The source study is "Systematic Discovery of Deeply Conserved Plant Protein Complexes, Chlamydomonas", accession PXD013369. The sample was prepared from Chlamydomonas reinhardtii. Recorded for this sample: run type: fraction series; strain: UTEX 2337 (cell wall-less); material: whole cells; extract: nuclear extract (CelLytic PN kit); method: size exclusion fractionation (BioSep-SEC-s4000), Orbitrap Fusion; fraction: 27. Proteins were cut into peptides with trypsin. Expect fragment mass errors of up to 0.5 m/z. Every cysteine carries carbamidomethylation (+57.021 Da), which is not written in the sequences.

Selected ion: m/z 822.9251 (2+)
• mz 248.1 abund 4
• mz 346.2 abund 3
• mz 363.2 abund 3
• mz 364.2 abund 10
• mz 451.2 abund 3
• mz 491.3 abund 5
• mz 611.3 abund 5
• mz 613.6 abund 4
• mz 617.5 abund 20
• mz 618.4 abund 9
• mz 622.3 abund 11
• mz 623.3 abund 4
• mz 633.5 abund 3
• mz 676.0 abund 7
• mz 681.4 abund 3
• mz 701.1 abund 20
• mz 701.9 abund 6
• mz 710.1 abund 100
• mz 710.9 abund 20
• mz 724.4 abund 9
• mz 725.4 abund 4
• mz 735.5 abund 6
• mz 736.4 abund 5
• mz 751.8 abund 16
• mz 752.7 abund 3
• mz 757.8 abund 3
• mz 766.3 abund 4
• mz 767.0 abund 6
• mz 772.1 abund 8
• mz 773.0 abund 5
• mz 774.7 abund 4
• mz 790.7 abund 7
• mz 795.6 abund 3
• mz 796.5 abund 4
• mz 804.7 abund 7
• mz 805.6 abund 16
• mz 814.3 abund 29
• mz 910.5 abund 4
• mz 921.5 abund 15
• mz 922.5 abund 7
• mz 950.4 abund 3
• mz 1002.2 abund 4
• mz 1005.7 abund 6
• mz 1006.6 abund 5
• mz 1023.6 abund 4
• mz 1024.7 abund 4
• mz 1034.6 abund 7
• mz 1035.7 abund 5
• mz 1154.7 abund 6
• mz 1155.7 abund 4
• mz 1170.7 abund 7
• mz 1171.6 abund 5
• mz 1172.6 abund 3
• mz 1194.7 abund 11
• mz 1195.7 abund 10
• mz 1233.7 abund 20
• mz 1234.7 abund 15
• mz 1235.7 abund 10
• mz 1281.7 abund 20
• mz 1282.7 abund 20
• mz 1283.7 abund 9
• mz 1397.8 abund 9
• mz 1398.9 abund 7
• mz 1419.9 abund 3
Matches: {"IIHSCIVSLMQDTK": "99%"}
Modifications: only the fixed ones
Chemical formula: C70H121N19O22S2
Calculated monoisotopic mass: 1643.8375 Da
Mass error: -1.1 ppm
Matched intensity: 60%
Bond coverage: 10 of 13
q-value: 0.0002
Protein match: MI domain-containing protein (CHLRE_17g696250v5, A0A2K3CNL9)
Position in protein: 1314-1327
Species: Chlamydomonas reinhardtii
Neutral mass: 1643.836 Da
Stretches of unproven order: V7-S8, T13-K14
Fragment assignments:
y2: 248.1
y3: 363.2
b3: 364.2
b4: 451.2
y4: 491.3
b5: 611.3
y5: 622.3
y5 isotope: 623.3
y12-H2O^2+: 701.1
y12^2+: 710.1
b6: 724.4
b6 isotope: 725.4
y6: 735.5
a7: 795.6
precursor-H2O^2+: 814.3
b8: 910.5
y8: 921.5
y8 isotope: 922.5
b9-H2O: 1005.7
b9: 1023.6
y9: 1034.6
y9 isotope: 1035.7
b10: 1154.7
b10 isotope: 1155.7
y10: 1194.7
y10 isotope: 1195.7
y11: 1281.7
b11: 1282.7
b11 isotope: 1283.7
b12: 1397.8
b12 isotope: 1398.9